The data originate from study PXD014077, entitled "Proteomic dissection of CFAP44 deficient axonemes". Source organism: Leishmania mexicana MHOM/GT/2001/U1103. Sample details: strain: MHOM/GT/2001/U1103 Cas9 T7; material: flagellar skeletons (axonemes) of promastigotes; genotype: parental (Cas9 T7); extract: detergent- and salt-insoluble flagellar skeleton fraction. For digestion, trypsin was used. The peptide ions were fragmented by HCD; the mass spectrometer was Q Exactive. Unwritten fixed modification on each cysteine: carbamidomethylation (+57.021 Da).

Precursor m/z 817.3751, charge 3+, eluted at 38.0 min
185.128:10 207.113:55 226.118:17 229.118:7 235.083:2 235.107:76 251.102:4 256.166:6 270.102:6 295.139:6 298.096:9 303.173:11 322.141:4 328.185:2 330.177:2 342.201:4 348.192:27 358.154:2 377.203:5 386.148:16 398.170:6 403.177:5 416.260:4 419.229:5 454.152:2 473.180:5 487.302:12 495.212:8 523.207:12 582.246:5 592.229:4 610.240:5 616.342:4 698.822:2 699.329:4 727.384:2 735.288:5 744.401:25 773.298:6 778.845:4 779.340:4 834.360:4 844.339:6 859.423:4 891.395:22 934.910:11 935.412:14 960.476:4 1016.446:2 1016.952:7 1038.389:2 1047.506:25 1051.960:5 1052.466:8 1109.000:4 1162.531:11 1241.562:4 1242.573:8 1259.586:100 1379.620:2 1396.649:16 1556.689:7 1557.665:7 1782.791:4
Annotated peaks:
* 303.173 = y2 +QR
* 416.260 = y3 +L
* 487.302 = y4 +A
* 616.342 = y5 +E
* 744.401 = y6 +Q
* 859.423 = y7 +D
* 960.476 = y8 +T
* 1047.506 = y9 +S
* 1162.531 = y10 +D
* 1259.586 = y11 +P
* 1396.649 = y12 +H
* 698.822 = y12^2
* 1556.689 = y13 +C
* 778.845 = y13^2
* 891.395 = y15^2 +PQ
* 934.910 = y16^2 +S
* 1016.446 = y17^2 +Y
* 1051.960 = y18^2 +A
* 235.107 = b2 +YA
* 348.192 = b3 +L
* 419.229 = b4 +A
* 727.384 = y6-NH3
* 1241.562 = y11-H2O
* 1242.573 = y11-NH3
* 1379.620 = y12-NH3
* 834.360 = y14-NH3^2
* 330.177 = b3-H2O
* 207.113 = a2
* 185.128 = internal-AL
* 226.118 = internal-PQ
* 251.102 = internal-YS
* 256.166 = internal-ALA
* 270.102 = internal-CH-CO
* 298.096 = internal-CH
* 322.141 = internal-AYS
* 386.148 = internal-PQC
* 473.180 = internal-SPQC
* 523.207 = internal-PQCH
* 735.288 = internal-PQCHPD
* 699.329 = y12^2 M+1
* 779.340 = y13^2 M+1
* 935.412 = y16^2 M+1
* 1052.466 = y18^2 M+1
Candidates, best first: {"YALAYSPQCHPDSTDQEALQR": "confident"}
Theoretical neutral mass: 2449.0968 Da; Precursor error: +2.7 ppm; Backbone bonds with an ion: 17 of 20; Species: Leishmania mexicana; Neutral mass: 2449.103 Da; Stretches of unproven order: Y1-A2, P7-Q8, Q20-R21